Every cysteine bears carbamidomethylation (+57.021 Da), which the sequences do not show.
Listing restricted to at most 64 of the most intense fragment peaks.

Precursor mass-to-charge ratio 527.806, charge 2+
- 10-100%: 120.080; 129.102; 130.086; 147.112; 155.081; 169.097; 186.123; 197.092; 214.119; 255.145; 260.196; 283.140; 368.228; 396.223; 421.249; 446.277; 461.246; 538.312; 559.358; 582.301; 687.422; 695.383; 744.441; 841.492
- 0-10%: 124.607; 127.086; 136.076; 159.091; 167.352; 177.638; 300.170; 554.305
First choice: VNPGQIWLK (secure, 99%)
Mods: none
Calculated monoisotopic mass: 1053.5971 Da
Explained intensity: 83%
Bonds covered: 7 of 8
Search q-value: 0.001
Identified fragments:
147.112,y1+
260.196,y2+
446.277,y3+
559.358,y4+
687.422,y5+
744.441,y6+
841.492,y7+
421.249,y7++
214.119,b2+
129.102,y1-H2O+
130.086,y1-NH3+
197.092,b2-NH3+
186.123,a2+
127.086,int(PG-CO)
155.081,int(PG)
283.140,int(PGQ)
300.170,int(IW)
396.223,int(PGQI)
582.301,int(PGQIW)
695.383,int(PGQIWL)
159.091,W immonium

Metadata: Enzyme: trypsin. Instrument: Q Exactive HF, HCD.